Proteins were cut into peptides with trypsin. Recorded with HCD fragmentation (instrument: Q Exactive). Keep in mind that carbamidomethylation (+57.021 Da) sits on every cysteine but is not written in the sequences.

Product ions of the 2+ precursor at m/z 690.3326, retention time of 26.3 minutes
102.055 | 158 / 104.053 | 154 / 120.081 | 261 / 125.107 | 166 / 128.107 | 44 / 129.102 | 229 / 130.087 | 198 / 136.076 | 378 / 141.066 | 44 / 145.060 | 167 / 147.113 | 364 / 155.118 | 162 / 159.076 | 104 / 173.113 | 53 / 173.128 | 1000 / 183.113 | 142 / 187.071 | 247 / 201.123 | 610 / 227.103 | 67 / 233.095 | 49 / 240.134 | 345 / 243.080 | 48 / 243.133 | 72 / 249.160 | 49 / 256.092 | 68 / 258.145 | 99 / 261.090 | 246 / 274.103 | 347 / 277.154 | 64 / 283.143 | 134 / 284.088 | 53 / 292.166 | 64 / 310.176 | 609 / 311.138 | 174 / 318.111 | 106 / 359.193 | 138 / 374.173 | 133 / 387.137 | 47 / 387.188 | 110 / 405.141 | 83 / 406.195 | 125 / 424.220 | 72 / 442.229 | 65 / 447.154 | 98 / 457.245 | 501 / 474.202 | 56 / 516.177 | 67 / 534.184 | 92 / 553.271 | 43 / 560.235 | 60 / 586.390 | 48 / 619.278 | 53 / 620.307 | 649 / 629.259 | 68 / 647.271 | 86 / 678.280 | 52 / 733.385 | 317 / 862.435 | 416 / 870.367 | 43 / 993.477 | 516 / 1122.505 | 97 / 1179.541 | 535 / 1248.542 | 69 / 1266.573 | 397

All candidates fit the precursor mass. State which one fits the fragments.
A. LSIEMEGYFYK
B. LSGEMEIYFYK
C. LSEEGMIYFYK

Candidate B. Matched b and y ion counts: 7 for A, 12 for B and 9 for C.

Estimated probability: 0.99
Peak identities: Imm-E (102.055) | Imm-M (104.053) | Imm-F (120.081) | y_1-18 (129.102) | y_1-17 (130.087) | Imm-Y (136.076) | int SG (145.060) | y_1 (147.113) | int GE-28 (159.076) | a_2 (173.128) | b_2-18 (183.113) | int GE (187.071) | b_2 (201.123) | int EM-28 (233.095) | b_3-18 (240.134) | int EM-18 (243.080) | int EI (243.133) | int IY-28 (249.160) | int SGE-18 (256.092) | b_3 (258.145) | int EM (261.090) | int SGE (274.103) | int IY (277.154) | int YF-28 (283.143) | y_2-18 (292.166) | y_2 (310.176) | int YF (311.138) | int GEM (318.111) | a_4 (359.193) | int MEI (374.173) | b_4 (387.188) | int SGEM (405.141) | int EIY (406.195) | int IYF (424.220) | int GEME (447.154) | y_3 (457.245) | int YFY (474.202) | a_6 (619.278) | y_4 (620.307) | b_6-18 (629.259) | b_6 (647.271) | y_6 (862.435) | y_7 (993.477) | y_9 (1179.541) | y_10 (1266.573)